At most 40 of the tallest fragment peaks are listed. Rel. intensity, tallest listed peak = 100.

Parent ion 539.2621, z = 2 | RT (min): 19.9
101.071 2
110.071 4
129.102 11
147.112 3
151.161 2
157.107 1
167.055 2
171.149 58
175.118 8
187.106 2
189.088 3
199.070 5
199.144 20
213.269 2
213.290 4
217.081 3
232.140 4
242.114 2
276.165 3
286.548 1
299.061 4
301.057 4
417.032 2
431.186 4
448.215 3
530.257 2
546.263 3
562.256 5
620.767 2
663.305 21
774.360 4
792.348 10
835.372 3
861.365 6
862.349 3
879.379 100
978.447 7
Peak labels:
mz,ion
879.379,y7
171.149,a2
663.305,y5
199.144,b2
792.348,y6
175.118,y1
978.447,y8
861.365,y7-18
199.070,internal-SE-18
562.256,y4
431.186,y3-17
217.081,internal-SE
189.088,internal-SE-28
448.215,y3
276.165,y2
862.349,y7-17
187.106,internal-VS
530.257,precursor-18^2
157.107,y1-18
Candidate: VVSETND[Carbamidomethyl]TR
Est. probability: 90%
Runners-up: none in contention
Formula: C42H72N14O19
Theoretical neutral mass: 1076.5098 Da
Bonds covered: 8 of 8
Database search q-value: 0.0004
Precursor neutral mass: 1076.510 Da
Order not fixed by the main ion series: none

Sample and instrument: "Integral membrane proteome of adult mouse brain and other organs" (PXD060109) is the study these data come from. Sampled organism(s): Mus musculus. Conditions of this sample: genotype: wild type; material: bladder; extract: integral membrane fraction (carbonate-extracted); time: adult. The protease here was trypsin.